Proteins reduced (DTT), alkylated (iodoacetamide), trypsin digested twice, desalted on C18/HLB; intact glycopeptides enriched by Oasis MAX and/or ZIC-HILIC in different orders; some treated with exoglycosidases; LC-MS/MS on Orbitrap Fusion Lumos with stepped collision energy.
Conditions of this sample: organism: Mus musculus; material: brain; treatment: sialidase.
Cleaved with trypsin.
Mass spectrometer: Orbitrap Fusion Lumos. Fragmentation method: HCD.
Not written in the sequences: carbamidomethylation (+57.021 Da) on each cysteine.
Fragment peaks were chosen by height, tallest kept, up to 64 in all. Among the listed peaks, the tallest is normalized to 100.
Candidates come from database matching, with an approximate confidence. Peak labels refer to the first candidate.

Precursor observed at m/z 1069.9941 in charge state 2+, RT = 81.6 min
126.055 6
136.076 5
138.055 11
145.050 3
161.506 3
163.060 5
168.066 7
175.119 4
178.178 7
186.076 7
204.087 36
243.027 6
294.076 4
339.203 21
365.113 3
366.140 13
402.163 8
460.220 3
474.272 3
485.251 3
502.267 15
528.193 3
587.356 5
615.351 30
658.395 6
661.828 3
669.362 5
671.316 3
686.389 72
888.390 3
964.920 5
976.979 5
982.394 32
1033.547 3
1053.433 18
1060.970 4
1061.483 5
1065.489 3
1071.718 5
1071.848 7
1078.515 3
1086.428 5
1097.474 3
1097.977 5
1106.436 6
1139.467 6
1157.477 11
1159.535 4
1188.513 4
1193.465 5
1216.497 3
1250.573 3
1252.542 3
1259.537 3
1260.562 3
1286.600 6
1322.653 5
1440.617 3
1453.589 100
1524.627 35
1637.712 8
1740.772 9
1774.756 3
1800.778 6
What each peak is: 175.119 is y1 +R | 485.251 is y3 +YF | 671.316 is y5 +GE | 1106.436 is y9 | 1193.465 is y10 +S | 1453.589 is y12 +PY | 1524.627 is y13 +A | 1637.712 is y14 +L | 1800.778 is y15 +Y | 964.920 is y16 2+ +Q | 339.203 is b3 +PLQ | 502.267 is b4 +Y | 615.351 is b5 +L | 686.389 is b6 +A | 1033.547 is b9 +PYS | 669.362 is b6-NH3 | 474.272 is a4 | 587.356 is a5 | 658.395 is a6 | 1061.483 is precursor-NH3 2+ | 136.076 is Imm-Y
Putative peptide: PLQYLAPYSGCSMGEYFR, probability 99%
Elemental formula: C97H139N23O28S2; Error: +6.3 ppm; Matched intensity: 55%; Backbone bonds with an ion: 10 of 17; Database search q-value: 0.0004; Peptide ends: one end was not made by the enzyme